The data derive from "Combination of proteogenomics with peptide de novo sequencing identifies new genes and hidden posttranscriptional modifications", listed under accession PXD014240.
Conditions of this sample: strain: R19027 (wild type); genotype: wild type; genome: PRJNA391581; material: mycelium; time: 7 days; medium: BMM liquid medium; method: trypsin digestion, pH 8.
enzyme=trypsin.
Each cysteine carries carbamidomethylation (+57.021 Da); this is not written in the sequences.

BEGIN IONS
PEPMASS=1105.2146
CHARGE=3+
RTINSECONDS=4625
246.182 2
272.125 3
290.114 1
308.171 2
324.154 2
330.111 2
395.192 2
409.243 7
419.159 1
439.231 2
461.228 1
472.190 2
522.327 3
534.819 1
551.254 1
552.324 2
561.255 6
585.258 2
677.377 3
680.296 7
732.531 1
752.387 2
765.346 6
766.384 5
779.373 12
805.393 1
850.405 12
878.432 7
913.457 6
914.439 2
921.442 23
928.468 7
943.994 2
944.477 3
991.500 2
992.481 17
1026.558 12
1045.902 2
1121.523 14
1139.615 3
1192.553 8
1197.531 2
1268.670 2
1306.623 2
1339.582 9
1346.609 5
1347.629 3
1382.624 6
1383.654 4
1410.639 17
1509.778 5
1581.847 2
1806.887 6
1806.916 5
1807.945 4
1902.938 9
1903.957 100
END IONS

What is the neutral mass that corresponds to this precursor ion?
3312.622 Da, which is the difference m/z − 1.00728 multiplied by 3.

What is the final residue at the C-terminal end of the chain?
Lysine, written K.

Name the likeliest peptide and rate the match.
1) AHVNEEVAAAEAM[Oxidation]APPEANQQILFEDIYVK, 90%

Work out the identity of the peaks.
m/z 246.18: y2 +VK
m/z 409.24: y3 +Y
m/z 522.33: y4 +I
m/z 766.38: y6 +ED
m/z 913.46: y7 +F
m/z 1026.56: y8 +L
m/z 1139.62: y9 +I
m/z 1509.78: y12 +NQQ
m/z 1806.92: y15 +PEA
m/z 1903.96: y16 +P
m/z 308.17: b3 +AHV
m/z 551.25: b5 +NE
m/z 680.30: b6 +E
m/z 779.37: b7 +V
m/z 850.41: b8 +A
m/z 921.44: b9 +A
m/z 461.23: b9 2+
m/z 992.48: b10 +A
m/z 1121.52: b11 +E
m/z 561.26: b11 2+
m/z 1192.55: b12 +A
m/z 1339.58: b13 +M[Oxidation]
m/z 1410.64: b14 +A
m/z 943.99: y16-NH3 2+
m/z 1382.62: a14
m/z 272.13: internal AAE
m/z 290.11: internal AM[Oxidation]A
m/z 324.15: internal PPE
m/z 395.19: internal APPE
m/z 419.16: internal AEAM[Oxidation]

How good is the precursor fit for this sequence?
Theoretical m/z = 1105.2064, thus error = +7.5 ppm.

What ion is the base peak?
m/z 1903.957 represents y16, namely the last 16 residues (PPEANQQILFEDIYVK), charge 1+.

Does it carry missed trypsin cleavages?
It has none.